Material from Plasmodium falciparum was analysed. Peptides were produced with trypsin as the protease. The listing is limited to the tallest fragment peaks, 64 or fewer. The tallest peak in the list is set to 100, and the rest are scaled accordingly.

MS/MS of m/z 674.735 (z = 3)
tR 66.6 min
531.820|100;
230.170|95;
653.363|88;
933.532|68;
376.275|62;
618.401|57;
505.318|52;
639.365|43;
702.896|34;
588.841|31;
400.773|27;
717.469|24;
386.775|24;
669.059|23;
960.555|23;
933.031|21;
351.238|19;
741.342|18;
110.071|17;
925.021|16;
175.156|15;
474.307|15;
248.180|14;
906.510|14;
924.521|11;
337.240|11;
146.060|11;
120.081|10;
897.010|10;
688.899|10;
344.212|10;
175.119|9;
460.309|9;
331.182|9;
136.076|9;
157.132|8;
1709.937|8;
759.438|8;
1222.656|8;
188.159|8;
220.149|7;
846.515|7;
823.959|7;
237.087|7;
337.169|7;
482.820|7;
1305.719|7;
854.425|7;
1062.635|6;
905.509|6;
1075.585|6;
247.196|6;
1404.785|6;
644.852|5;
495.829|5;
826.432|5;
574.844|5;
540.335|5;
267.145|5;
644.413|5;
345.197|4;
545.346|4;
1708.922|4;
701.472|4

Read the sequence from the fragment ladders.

The precursor has m/z 674.735 and charge 3+, which gives a neutral mass of 2021.183 Da.

y series, C-terminal end first, starting from the mass of water plus a proton (19.018):
y1 376.275: +357.257 = K(+229.16)
y2 505.318: +129.043 = E
y3 618.401: +113.083 = L/I
y4 717.469: +99.068 = V
y5 846.515: +129.046 = E
y6 960.555: +114.040 = N
y7 1075.585: +115.030 = D
y8 1222.656: +147.071 = F
From: last y ion; to: whole peptide (MH+); difference: 799.53 = an unassigned stretch

b ladder from the N-terminus, baseline proton = 1.007:
b1 344.212: +343.205 = N with the terminal +229.16
b2 701.472: +357.260 = K(+229.16)
b? 1062.635: +361.163 = an unassigned stretch
b? 1305.719: +243.084 = a gap that fits D + Q, or E + N, or G + W (order open)
b? 1404.785: +99.066 = V
MH+ less water exceeds the last b ion by 599.39, corresponding to an unassigned stretch

Between the cleavages of b 701.472 and y 1222.656, by the precursor mass: 99.07 = V

The spectrum matches [TMT6plex]-NK[TMT6plex]VFDNEVIEK[TMT6plex], whose calculated mass is 2021.177 Da. The mass differences alone cannot distinguish L from I.

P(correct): 0.99
Ion assignments: 120.081 -> imm. F | 230.170 -> cleaved tag | 344.212 -> b(1)+ | 351.238 -> b(2)++ | 376.275 -> y(1)+ | 400.773 -> b(3)++ | 474.307 -> b(4)++ | 505.318 -> y(2)+ | 531.820 -> b(5)++ | 588.841 -> b(6)++ | 618.401 -> y(3)+ | 644.852 -> b(7)-NH3++ | 653.363 -> b(7)++ | 669.059 -> precursor-NH3+++ | 701.472 -> b(2)+ | 702.896 -> b(8)++ | 717.469 -> y(4)+ | 759.438 -> b(9)++ | 823.959 -> b(10)++ | 846.515 -> y(5)+ | 960.555 -> y(6)+ | 1062.635 -> b(5)+ | 1075.585 -> y(7)+ | 1222.656 -> y(8)+ | 1305.719 -> b(7)+ | 1404.785 -> b(8)+